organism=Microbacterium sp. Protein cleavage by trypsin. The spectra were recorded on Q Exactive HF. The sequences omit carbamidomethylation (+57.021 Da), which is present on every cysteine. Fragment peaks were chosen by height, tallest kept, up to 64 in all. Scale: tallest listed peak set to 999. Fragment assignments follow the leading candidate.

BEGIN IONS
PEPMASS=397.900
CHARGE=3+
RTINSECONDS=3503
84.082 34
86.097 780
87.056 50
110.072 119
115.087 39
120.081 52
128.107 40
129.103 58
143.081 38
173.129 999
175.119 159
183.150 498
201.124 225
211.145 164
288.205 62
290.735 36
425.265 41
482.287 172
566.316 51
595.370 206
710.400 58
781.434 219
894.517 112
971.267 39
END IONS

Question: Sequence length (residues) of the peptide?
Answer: It has 11 residues.

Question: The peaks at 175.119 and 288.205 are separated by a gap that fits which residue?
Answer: The gap amounts to 113.086; the matching residue is leucine or isoleucine (L/I) at residue mass 113.084.

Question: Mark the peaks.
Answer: y1 +R = 175.119; y2 +L = 288.205; y3 +H = 425.265; y4 +G = 482.287; y5 +L = 595.370; y7 +AD = 781.434; y8 +L = 894.517; b2 +SL = 201.124; b7 = 710.400; a2 = 173.129; int LP-CO = 183.150; int LP = 211.145; imm. L/I = 86.097; imm. H = 110.072

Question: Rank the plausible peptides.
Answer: SLPLADLGHLR
Probability: 0.99
Alternative assignments: -

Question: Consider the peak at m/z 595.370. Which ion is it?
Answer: The peak at m/z 595.370 belongs to y5, i.e. the last 5 residues (LGHLR), charge 1+.

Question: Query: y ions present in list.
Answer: y1, y2, y3, y4, y5, y7 and y8.

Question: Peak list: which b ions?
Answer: b2 and b7.

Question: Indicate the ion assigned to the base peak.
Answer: Ion: a2. m/z: 173.129. Corresponds to the first 2 residues (SL), charge 1+, minus CO.